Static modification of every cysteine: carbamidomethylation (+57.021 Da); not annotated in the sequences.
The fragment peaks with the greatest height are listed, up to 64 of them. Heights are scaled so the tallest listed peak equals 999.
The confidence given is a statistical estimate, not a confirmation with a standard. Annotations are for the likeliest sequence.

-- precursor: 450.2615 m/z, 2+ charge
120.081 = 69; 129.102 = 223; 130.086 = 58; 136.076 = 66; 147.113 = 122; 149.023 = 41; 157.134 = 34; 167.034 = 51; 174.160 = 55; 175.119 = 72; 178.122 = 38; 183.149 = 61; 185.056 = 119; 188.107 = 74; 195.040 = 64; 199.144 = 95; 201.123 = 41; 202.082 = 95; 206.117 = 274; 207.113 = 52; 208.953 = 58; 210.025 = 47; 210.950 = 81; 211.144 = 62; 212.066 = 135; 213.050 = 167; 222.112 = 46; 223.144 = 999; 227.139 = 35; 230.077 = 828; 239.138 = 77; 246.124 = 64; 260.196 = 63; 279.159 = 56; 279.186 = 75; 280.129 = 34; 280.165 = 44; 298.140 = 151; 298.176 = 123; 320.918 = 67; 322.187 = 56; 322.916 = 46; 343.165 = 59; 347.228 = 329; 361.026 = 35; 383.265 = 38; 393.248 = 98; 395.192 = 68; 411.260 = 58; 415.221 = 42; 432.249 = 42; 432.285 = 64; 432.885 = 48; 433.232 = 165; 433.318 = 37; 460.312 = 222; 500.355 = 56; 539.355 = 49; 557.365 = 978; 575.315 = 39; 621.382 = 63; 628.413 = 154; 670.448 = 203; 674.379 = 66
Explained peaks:
147.113,y1+
260.196,y2+
347.228,y3+
460.312,y4+
557.365,y5+
279.186,y5++
670.448,y6+
230.077,b2+
343.165,b3+
129.102,y1-H2O+
130.086,y1-NH3+
539.355,y5-H2O+
212.066,b2-H2O+
213.050,b2-NH3+
202.082,a2+
183.149,int. LP-CO
201.123,int. IS
211.144,int. LP
280.165,int. PIS-H2O
298.176,int. PIS
411.260,int. LPIS
Proposed peptide: DNLPISLK
Reliability: 99%
Runners-up: none found
Cleavages seen: 6 of 7
Species: Candida albicans
Order not fixed by the main ion series: D1-N2

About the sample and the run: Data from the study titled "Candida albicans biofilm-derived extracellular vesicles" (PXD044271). The sample was prepared from Candida albicans. The sample: strain: SC5314; material: biofilm-derived extracellular vesicles; medium: RPMI 1640 with HEPES; time: 48 h biofilm growth. Digestion enzyme: trypsin. Spectrometer: Q Exactive HF.